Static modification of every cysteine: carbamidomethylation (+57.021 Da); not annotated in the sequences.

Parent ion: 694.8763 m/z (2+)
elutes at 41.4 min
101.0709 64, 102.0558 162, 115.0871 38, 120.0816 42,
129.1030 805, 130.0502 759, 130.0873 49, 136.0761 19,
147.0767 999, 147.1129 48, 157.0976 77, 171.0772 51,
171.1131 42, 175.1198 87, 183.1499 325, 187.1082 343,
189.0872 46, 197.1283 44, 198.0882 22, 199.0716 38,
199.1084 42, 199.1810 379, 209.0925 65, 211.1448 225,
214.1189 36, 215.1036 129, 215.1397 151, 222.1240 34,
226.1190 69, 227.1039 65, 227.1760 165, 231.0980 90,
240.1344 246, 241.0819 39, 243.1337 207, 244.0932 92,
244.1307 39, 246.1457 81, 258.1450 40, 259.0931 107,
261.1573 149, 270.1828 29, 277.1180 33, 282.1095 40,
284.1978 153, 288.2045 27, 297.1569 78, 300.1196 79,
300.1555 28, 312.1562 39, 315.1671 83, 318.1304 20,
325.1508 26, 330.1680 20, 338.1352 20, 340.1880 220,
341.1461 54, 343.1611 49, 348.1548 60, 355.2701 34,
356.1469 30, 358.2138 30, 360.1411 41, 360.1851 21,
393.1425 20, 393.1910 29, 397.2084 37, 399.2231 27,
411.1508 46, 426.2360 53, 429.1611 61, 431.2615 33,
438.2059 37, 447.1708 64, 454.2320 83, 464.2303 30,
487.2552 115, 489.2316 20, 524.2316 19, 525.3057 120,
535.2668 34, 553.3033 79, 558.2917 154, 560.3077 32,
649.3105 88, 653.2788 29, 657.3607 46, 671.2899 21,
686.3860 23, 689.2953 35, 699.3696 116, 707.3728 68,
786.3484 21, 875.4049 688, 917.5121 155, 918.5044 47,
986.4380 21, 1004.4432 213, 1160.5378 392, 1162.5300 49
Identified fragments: 147.1129 is y1, 261.1573 is y2, 431.2615 is y4, 560.3077 is y5, 707.3728 is y6, 917.5121 is y8, 215.1036 is b2, 129.1030 is y1-H2O, 130.0873 is y1-NH3, 244.1307 is y2-NH3, 454.2320 is b4-H2O, 187.1082 is a2, 102.0558 is immonium E, 120.0816 is immonium F
Candidate sequences:
1. DVEKPIFEAVNK [high]
Modifications: none
Precursor mass error: +2.4 ppm
Bonds covered: 7 of 11
Residues whose order the peaks leave open: D1-V2, E3-K4, P5-I6, A9-V10
Probable second peptide in the scan: IIGVEPENAASMR [z=2] - 175.1198 is y1, 227.1760 is b2, 284.1978 is b3, 393.1910 is y3, 464.2303 is y4, 535.2668 is y5, 649.3105 is y6, 875.4049 is y8, 1004.4432 is y9, 1160.5378 is y11

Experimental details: Sample details: material: cell pellet. Peptides were produced with trypsin as the protease. Acquisition instrument: Q Exactive.